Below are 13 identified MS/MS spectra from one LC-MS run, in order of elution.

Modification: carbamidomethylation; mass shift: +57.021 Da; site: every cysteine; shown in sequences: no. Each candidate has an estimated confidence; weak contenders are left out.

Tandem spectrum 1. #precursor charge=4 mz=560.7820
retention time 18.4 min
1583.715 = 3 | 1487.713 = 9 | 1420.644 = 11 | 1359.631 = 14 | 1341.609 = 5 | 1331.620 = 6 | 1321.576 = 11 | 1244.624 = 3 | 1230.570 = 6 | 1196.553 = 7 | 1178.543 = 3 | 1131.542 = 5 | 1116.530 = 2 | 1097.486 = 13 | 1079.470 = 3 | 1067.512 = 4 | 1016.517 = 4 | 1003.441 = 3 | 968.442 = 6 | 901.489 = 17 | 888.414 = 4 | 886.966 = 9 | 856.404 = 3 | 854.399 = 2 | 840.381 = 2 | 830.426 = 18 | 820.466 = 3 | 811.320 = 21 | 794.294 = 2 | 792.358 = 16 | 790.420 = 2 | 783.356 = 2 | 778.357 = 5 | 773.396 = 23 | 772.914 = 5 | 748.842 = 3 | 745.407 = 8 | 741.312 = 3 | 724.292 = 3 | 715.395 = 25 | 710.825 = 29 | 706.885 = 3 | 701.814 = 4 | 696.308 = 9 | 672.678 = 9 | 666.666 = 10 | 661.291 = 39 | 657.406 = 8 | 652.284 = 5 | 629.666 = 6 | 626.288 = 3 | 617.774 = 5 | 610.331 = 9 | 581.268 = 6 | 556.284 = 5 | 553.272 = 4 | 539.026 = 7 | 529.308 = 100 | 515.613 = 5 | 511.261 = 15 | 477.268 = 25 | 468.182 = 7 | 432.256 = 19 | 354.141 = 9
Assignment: SHENIDDPARADVYKPSLGR
Estimated probability: 0.99
Modifications: none | Formula: C95H150N30O33 | Mass error: +0.3 ppm | Measured neutral mass: 2239.099 Da
Interpreted peaks:
1583.715 = 3 b14 | 1487.713 = 9 ? | 1420.644 = 11 b13 | 1359.631 = 14 ? | 1341.609 = 5 ? | 1331.620 = 6 ? | 1321.576 = 11 b12 | 1244.624 = 3 ? | 1230.570 = 6 ? | 1196.553 = 7 ? | 1178.543 = 3 ? | 1131.542 = 5 ? | 1116.530 = 2 ? | 1097.486 = 13 ? | 1079.470 = 3 ? | 1067.512 = 4 ? | 1016.517 = 4 ? | 1003.441 = 3 ? | 968.442 = 6 ? | 901.489 = 17 ? | 888.414 = 4 ? | 886.966 = 9 y16^2 | 856.404 = 3 b15^2 | 854.399 = 2 ? | 840.381 = 2 ? | 830.426 = 18 y15^2 | 820.466 = 3 y7 | 811.320 = 21 b7 | 794.294 = 2 b7-NH3 | 792.358 = 16 b14^2 | 790.420 = 2 ? | 783.356 = 2 b14-H2O^2 | 778.357 = 5 ? | 773.396 = 23 ? | 772.914 = 5 y14^2 | 748.842 = 3 ? | 745.407 = 8 ? | 741.312 = 3 ? | 724.292 = 3 ? | 715.395 = 25 y13^2 | 710.825 = 29 b13^2 | 706.885 = 3 y13-NH3^2 | 701.814 = 4 b13-H2O^2 | 696.308 = 9 ? | 672.678 = 9 y18^3 | 666.666 = 10 ? | 661.291 = 39 b12^2 | 657.406 = 8 y6 | 652.284 = 5 b12-H2O^2 | 629.666 = 6 y17^3 | 626.288 = 3 ? | 617.774 = 5 ? | 610.331 = 9 PARADV internal | 581.268 = 6 b5 | 556.284 = 5 parent-H2O^4 | 553.272 = 4 a5 | 539.026 = 7 y19^4 | 529.308 = 100 y5 | 515.613 = 5 y14^3 | 511.261 = 15 PARAD internal | 477.268 = 25 y13^3 | 468.182 = 7 b4 | 432.256 = 19 y4 | 354.141 = 9 b3

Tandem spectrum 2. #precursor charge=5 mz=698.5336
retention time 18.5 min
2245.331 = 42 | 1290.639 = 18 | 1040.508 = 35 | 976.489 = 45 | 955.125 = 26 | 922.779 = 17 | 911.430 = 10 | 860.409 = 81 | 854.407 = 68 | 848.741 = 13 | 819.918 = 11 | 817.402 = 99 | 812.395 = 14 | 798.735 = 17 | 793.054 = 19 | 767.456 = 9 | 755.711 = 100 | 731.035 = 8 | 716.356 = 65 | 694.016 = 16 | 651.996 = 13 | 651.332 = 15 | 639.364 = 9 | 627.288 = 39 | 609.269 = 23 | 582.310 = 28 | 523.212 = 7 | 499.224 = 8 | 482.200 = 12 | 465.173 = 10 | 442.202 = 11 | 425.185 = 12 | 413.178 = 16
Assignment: QGQQGQPWEGQGQQGQQGFRDMHQKVEHVR
Estimated probability: 0.90
Modifications: none | Formula: C146H222N52O47S | Mass error: +0.4 ppm | Measured neutral mass: 3487.632 Da
Interpreted peaks:
2245.331 = 42 ? | 1290.639 = 18 ? | 1040.508 = 35 y17^2 | 976.489 = 45 y16^2 | 955.125 = 26 ? | 922.779 = 17 ? | 911.430 = 10 ? | 860.409 = 81 y22^3 | 854.407 = 68 ? | 848.741 = 13 ? | 819.918 = 11 y13^2 | 817.402 = 99 y21^3 | 812.395 = 14 ? | 798.735 = 17 ? | 793.054 = 19 ? | 767.456 = 9 y6 | 755.711 = 100 y19^3 | 731.035 = 8 ? | 716.356 = 65 ? | 694.016 = 16 y17^3 | 651.996 = 13 ? | 651.332 = 15 y16^3 | 639.364 = 9 y5 | 627.288 = 39 b6 | 609.269 = 23 b6-H2O | 582.310 = 28 y9^2 | 523.212 = 7 ? | 499.224 = 8 b5 | 482.200 = 12 b5-NH3 | 465.173 = 10 ? | 442.202 = 11 b4 | 425.185 = 12 b4-NH3 | 413.178 = 16 ?

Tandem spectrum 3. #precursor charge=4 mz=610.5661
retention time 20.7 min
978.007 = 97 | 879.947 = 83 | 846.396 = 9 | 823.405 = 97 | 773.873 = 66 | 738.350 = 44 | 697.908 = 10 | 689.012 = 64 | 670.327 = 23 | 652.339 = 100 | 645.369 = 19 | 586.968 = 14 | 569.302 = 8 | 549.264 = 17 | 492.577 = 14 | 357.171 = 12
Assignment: LNEQPVIVAHSENTFDGSGIRR
Estimated probability: 0.90
Modifications: none | Formula: C104H167N33O35 | Mass error: +2.1 ppm | Measured neutral mass: 2438.235 Da
Interpreted peaks:
978.007 = 97 y18^2 | 879.947 = 83 y16^2 | 846.396 = 9 ? | 823.405 = 97 y15^2 | 773.873 = 66 y14^2 | 738.350 = 44 y13^2 | 697.908 = 10 ? | 689.012 = 64 ? | 670.327 = 23 ? | 652.339 = 100 y18^3 | 645.369 = 19 y6 | 586.968 = 14 y16^3 | 569.302 = 8 ? | 549.264 = 17 y15^3 | 492.577 = 14 y13^3 | 357.171 = 12 b3

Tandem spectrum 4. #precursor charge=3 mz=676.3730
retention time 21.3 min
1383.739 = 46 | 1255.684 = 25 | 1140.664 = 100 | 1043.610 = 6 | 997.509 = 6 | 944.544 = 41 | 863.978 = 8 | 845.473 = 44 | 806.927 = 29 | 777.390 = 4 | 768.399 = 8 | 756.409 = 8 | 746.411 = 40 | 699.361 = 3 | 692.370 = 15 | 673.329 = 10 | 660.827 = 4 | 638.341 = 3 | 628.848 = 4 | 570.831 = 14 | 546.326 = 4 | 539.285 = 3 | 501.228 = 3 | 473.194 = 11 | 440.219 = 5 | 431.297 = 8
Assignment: TTVITQGADPVVVAEDGKVK
Estimated probability: 0.99
Modifications: none | Formula: C88H151N23O31 | Mass error: +1.2 ppm | Measured neutral mass: 2026.097 Da
Interpreted peaks:
1383.739 = 46 y14 | 1255.684 = 25 y12 | 1140.664 = 100 y11 | 1043.610 = 6 y10 | 997.509 = 6 ? | 944.544 = 41 y9 | 863.978 = 8 ? | 845.473 = 44 y8 | 806.927 = 29 y16^2 | 777.390 = 4 ? | 768.399 = 8 ? | 756.409 = 8 y15^2 | 746.411 = 40 y7 | 699.361 = 3 ? | 692.370 = 15 y14^2 | 673.329 = 10 ? | 660.827 = 4 ? | 638.341 = 3 ? | 628.848 = 4 ? | 570.831 = 14 y11^2 | 546.326 = 4 y5 | 539.285 = 3 ? | 501.228 = 3 ? | 473.194 = 11 ? | 440.219 = 5 ? | 431.297 = 8 y4

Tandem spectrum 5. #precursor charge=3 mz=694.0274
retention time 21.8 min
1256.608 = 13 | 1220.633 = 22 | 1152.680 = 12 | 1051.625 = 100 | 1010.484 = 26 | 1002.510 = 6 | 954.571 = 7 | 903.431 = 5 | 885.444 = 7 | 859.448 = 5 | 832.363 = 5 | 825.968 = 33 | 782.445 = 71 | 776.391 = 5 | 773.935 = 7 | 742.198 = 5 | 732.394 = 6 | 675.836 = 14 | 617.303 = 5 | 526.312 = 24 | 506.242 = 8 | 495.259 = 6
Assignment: DGEQSPGGSLTPPQKLEIAR
Estimated probability: 0.90
Modifications: none | Formula: C88H146N26O32 | Mass error: +0.3 ppm | Measured neutral mass: 2079.060 Da
Interpreted peaks:
1256.608 = 13 ? | 1220.633 = 22 ? | 1152.680 = 12 y10 | 1051.625 = 100 y9 | 1010.484 = 26 ? | 1002.510 = 6 ? | 954.571 = 7 y8 | 903.431 = 5 ? | 885.444 = 7 ? | 859.448 = 5 ? | 832.363 = 5 ? | 825.968 = 33 y16^2 | 782.445 = 71 y15^2 | 776.391 = 5 ? | 773.935 = 7 y15-NH3^2 | 742.198 = 5 ? | 732.394 = 6 ? | 675.836 = 14 ? | 617.303 = 5 ? | 526.312 = 24 y9^2 | 506.242 = 8 ? | 495.259 = 6 ?

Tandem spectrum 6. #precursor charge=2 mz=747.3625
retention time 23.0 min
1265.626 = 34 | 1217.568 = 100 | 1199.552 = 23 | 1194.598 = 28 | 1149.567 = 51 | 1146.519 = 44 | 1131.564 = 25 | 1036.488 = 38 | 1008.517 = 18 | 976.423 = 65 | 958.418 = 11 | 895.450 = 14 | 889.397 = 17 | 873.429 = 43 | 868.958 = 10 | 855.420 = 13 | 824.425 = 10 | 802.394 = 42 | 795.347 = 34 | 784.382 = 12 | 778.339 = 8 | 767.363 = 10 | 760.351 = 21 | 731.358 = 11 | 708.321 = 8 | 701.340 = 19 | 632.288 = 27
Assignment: IYAGISEDKTAYY
Estimated probability: 0.99
Modifications: none | Formula: C69H100N14O23 | Mass error: +1.3 ppm | Measured neutral mass: 1492.710 Da
Interpreted peaks:
1265.626 = 34 ? | 1217.568 = 100 y11 | 1199.552 = 23 y11-H2O | 1194.598 = 28 ? | 1149.567 = 51 b11 | 1146.519 = 44 y10 | 1131.564 = 25 b11-H2O | 1036.488 = 38 ? | 1008.517 = 18 ? | 976.423 = 65 y8 | 958.418 = 11 y8-H2O | 895.450 = 14 ? | 889.397 = 17 y7 | 873.429 = 43 ? | 868.958 = 10 ? | 855.420 = 13 ? | 824.425 = 10 ? | 802.394 = 42 ? | 795.347 = 34 ? | 784.382 = 12 ? | 778.339 = 8 ? | 767.363 = 10 ? | 760.351 = 21 y6 | 731.358 = 11 ? | 708.321 = 8 ? | 701.340 = 19 ? | 632.288 = 27 ?

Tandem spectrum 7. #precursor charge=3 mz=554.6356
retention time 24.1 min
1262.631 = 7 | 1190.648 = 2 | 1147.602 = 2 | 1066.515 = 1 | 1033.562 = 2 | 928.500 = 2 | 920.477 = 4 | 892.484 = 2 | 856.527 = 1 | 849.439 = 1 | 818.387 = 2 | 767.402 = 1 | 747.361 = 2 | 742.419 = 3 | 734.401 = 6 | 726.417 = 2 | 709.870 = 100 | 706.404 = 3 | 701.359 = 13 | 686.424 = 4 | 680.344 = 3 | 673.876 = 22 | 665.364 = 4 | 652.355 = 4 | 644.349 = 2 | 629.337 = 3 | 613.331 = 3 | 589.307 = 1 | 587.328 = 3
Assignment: RPVFSFWLNRDPK
Estimated probability: 0.99
Modifications: none | Formula: C79H116N22O18 | Mass error: +0.7 ppm | Measured neutral mass: 1660.885 Da
Interpreted peaks:
1262.631 = 7 ? | 1190.648 = 2 ? | 1147.602 = 2 b9 | 1066.515 = 1 ? | 1033.562 = 2 b8 | 928.500 = 2 y7 | 920.477 = 4 b7 | 892.484 = 2 a7 | 856.527 = 1 ? | 849.439 = 1 ? | 818.387 = 2 ? | 767.402 = 1 ? | 747.361 = 2 ? | 742.419 = 3 y6 | 734.401 = 6 b6 | 726.417 = 2 ? | 709.870 = 100 b11^2 | 706.404 = 3 a6 | 701.359 = 13 b11-NH3^2 | 686.424 = 4 ? | 680.344 = 3 ? | 673.876 = 22 ? | 665.364 = 4 ? | 652.355 = 4 b10^2 | 644.349 = 2 ? | 629.337 = 3 y5 | 613.331 = 3 ? | 589.307 = 1 ? | 587.328 = 3 b5

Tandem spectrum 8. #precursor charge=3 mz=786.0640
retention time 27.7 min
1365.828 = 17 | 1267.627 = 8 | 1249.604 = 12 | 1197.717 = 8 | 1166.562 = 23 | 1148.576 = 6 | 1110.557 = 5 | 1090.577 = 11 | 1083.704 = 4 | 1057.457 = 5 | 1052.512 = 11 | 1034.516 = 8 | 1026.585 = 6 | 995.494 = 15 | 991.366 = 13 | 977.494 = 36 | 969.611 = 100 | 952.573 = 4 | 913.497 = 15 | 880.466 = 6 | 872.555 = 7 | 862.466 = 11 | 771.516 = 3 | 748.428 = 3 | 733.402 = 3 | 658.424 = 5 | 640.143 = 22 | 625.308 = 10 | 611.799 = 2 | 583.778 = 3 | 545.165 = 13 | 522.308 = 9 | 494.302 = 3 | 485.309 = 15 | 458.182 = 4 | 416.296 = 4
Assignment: EGDNM[+15.9949]VEEAPADIPTLLELKR
Estimated probability: 0.90
Modifications: oxidation on M5 | Formula: C100H166N26O37S | Mass error: +3.1 ppm | Measured neutral mass: 2355.170 Da
Interpreted peaks:
1365.828 = 17 y12 | 1267.627 = 8 ? | 1249.604 = 12 ? | 1197.717 = 8 y10 | 1166.562 = 23 ? | 1148.576 = 6 ? | 1110.557 = 5 ? | 1090.577 = 11 ? | 1083.704 = 4 ? | 1057.457 = 5 ? | 1052.512 = 11 ? | 1034.516 = 8 ? | 1026.585 = 6 ? | 995.494 = 15 ? | 991.366 = 13 b9 | 977.494 = 36 ? | 969.611 = 100 y8 | 952.573 = 4 y8-NH3 | 913.497 = 15 ? | 880.466 = 6 ? | 872.555 = 7 y7 | 862.466 = 11 ? | 771.516 = 3 y6 | 748.428 = 3 ? | 733.402 = 3 ? | 658.424 = 5 y5 | 640.143 = 22 ? | 625.308 = 10 ? | 611.799 = 2 ? | 583.778 = 3 ? | 545.165 = 13 b5-H2O | 522.308 = 9 ? | 494.302 = 3 ? | 485.309 = 15 y8^2 | 458.182 = 4 ? | 416.296 = 4 y3

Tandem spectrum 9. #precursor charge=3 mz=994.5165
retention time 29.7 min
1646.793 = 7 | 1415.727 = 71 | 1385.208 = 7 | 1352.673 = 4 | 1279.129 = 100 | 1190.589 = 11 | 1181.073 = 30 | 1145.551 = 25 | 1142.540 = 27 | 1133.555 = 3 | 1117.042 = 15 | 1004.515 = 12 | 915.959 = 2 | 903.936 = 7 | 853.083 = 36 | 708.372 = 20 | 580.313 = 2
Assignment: TIPIPVAGPESIEFDPKGEGPYAAVVDGR
Estimated probability: 0.90
Modifications: none | Formula: C135H209N33O43 | Mass error: +3.2 ppm | Measured neutral mass: 2980.528 Da
Interpreted peaks:
1646.793 = 7 ? | 1415.727 = 71 y14 | 1385.208 = 7 ? | 1352.673 = 4 ? | 1279.129 = 100 y25^2 | 1190.589 = 11 y12 | 1181.073 = 30 y23^2 | 1145.551 = 25 y22^2 | 1142.540 = 27 ? | 1133.555 = 3 y11 | 1117.042 = 15 y21^2 | 1004.515 = 12 y10 | 915.959 = 2 ? | 903.936 = 7 y17^2 | 853.083 = 36 ? | 708.372 = 20 y14^2 | 580.313 = 2 ?

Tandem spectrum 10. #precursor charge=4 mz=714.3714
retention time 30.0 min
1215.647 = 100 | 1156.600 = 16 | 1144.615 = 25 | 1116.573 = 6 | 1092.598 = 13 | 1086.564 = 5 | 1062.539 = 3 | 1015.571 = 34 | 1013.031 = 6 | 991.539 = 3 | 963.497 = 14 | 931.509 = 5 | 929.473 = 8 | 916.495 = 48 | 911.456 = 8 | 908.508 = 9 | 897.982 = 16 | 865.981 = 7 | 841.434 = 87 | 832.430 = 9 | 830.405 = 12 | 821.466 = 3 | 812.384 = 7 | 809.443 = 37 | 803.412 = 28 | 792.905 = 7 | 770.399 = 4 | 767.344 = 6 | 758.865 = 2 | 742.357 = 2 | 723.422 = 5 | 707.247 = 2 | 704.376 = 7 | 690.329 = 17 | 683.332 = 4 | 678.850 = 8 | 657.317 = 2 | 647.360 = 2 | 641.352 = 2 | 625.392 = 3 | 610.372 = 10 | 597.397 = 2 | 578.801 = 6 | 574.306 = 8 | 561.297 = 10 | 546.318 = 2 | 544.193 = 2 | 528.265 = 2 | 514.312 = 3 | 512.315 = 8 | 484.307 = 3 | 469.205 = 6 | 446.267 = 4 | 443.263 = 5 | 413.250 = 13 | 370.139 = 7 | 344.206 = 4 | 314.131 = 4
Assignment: NDASVPVFVMLPLDTVTM[+15.9949]SGHLNKPR
Estimated probability: 0.90
Modifications: oxidation on M18 | Formula: C125H204N34O38S2 | Mass error: +1.7 ppm | Measured neutral mass: 2853.456 Da
Interpreted peaks:
1215.647 = 100 ? | 1156.600 = 16 y10 | 1144.615 = 25 ? | 1116.573 = 6 ? | 1092.598 = 13 ? | 1086.564 = 5 y19^2 | 1062.539 = 3 ? | 1015.571 = 34 ? | 1013.031 = 6 y18^2 | 991.539 = 3 y9-CH4SO | 963.497 = 14 y17^2 | 931.509 = 5 ? | 929.473 = 8 b9 | 916.495 = 48 ? | 911.456 = 8 b9-H2O | 908.508 = 9 y8 | 897.982 = 16 y16^2 | 865.981 = 7 y16-CH4SO^2 | 841.434 = 87 y15^2 | 832.430 = 9 y15-H2O^2 | 830.405 = 12 b8 | 821.466 = 3 y7 | 812.384 = 7 b8-H2O | 809.443 = 37 ? | 803.412 = 28 ? | 792.905 = 7 y14^2 | 770.399 = 4 ? | 767.344 = 6 ? | 758.865 = 2 ? | 742.357 = 2 ? | 723.422 = 5 ? | 707.247 = 2 ? | 704.376 = 7 ? | 690.329 = 17 ? | 683.332 = 4 b7 | 678.850 = 8 y12^2 | 657.317 = 2 ? | 647.360 = 2 ? | 641.352 = 2 ? | 625.392 = 3 ? | 610.372 = 10 y5-NH3 | 597.397 = 2 ? | 578.801 = 6 y10^2 | 574.306 = 8 PVFVM internal | 561.297 = 10 y15^3 | 546.318 = 2 ? | 544.193 = 2 ? | 528.265 = 2 y9^2 | 514.312 = 3 y4 | 512.315 = 8 ? | 484.307 = 3 ? | 469.205 = 6 b5-H2O | 446.267 = 4 ? | 443.263 = 5 VPVF internal | 413.250 = 13 ? | 370.139 = 7 b4-H2O | 344.206 = 4 ? | 314.131 = 4 ?

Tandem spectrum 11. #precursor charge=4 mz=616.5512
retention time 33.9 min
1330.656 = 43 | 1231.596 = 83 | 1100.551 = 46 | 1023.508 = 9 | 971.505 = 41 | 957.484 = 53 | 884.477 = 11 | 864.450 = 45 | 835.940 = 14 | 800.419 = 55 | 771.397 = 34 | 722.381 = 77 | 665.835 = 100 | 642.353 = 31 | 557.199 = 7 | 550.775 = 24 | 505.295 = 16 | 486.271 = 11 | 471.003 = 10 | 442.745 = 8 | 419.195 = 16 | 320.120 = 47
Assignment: DGFVMGEGAGVLVMESLEHAMKR
Estimated probability: 0.99
Modifications: none | Formula: C105H171N29O33S3 | Mass error: +0.0 ppm | Measured neutral mass: 2462.176 Da
Interpreted peaks:
1330.656 = 43 y11 | 1231.596 = 83 y10 | 1100.551 = 46 y9 | 1023.508 = 9 ? | 971.505 = 41 y8 | 957.484 = 53 y18^2 | 884.477 = 11 y7 | 864.450 = 45 y16^2 | 835.940 = 14 y15^2 | 800.419 = 55 y14^2 | 771.397 = 34 y6 | 722.381 = 77 y12^2 | 665.835 = 100 y11^2 | 642.353 = 31 y5 | 557.199 = 7 ? | 550.775 = 24 y9^2 | 505.295 = 16 y4 | 486.271 = 11 ? | 471.003 = 10 ? | 442.745 = 8 y7^2 | 419.195 = 16 b4 | 320.120 = 47 b3

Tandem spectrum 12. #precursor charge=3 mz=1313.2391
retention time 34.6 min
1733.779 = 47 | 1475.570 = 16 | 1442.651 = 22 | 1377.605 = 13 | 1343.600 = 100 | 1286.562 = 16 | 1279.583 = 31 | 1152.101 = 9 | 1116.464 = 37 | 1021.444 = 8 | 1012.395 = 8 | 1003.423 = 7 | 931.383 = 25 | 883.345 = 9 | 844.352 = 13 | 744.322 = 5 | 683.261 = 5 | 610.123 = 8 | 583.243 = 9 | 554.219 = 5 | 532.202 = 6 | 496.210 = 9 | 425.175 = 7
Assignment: NFYEEAEETYQAVSSNQDVGSFVGGINASGGFSSDM[+15.9949]K
Estimated probability: 0.90
Modifications: oxidation on M36 | Formula: C168H245N43O65S | Mass error: +1.2 ppm | Measured neutral mass: 3936.695 Da
Interpreted peaks:
1733.779 = 47 y18 | 1475.570 = 16 b12 | 1442.651 = 22 y15 | 1377.605 = 13 ? | 1343.600 = 100 y14 | 1286.562 = 16 y13 | 1279.583 = 31 y14-CH4SO | 1152.101 = 9 ? | 1116.464 = 37 y11 | 1021.444 = 8 ? | 1012.395 = 8 b8 | 1003.423 = 7 ? | 931.383 = 25 y9 | 883.345 = 9 b7 | 844.352 = 13 y8 | 744.322 = 5 ? | 683.261 = 5 b5 | 610.123 = 8 ? | 583.243 = 9 y5 | 554.219 = 5 b4 | 532.202 = 6 ? | 496.210 = 9 y4 | 425.175 = 7 b3

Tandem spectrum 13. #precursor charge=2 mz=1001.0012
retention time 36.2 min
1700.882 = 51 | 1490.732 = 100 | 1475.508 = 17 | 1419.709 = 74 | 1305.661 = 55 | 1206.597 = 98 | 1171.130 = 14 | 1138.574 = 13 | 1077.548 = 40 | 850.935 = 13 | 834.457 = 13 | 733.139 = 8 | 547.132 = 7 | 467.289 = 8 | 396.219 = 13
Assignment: WNPLANVEGADVWNFLR
Estimated probability: 0.90
Modifications: none | Formula: C93H133N25O25 | Mass error: -1.3 ppm | Measured neutral mass: 1999.988 Da
Interpreted peaks:
1700.882 = 51 y15 | 1490.732 = 100 y13 | 1475.508 = 17 ? | 1419.709 = 74 y12 | 1305.661 = 55 y11 | 1206.597 = 98 y10 | 1171.130 = 14 ? | 1138.574 = 13 ? | 1077.548 = 40 y9 | 850.935 = 13 y15^2 | 834.457 = 13 y6 | 733.139 = 8 ? | 547.132 = 7 ? | 467.289 = 8 ? | 396.219 = 13 ?

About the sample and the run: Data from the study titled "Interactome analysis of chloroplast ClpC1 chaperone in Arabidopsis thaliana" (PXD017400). Material from Arabidopsis thaliana was analysed. In vivo substrate trapping of the chloroplast chaperone CLPC1 in Arabidopsis thaliana. Rosette leaf extracts from plants expressing STREPII-tagged CLPC1 wild type or a Walker B trap mutant were affinity purified and analysed by gel-slice LC-MS/MS to find enriched interactors. The sample: material: rosette leaf, StrepTactin affinity eluate. Proteolysis was carried out with trypsin. The experiment used Q Exactive as its mass spectrometer.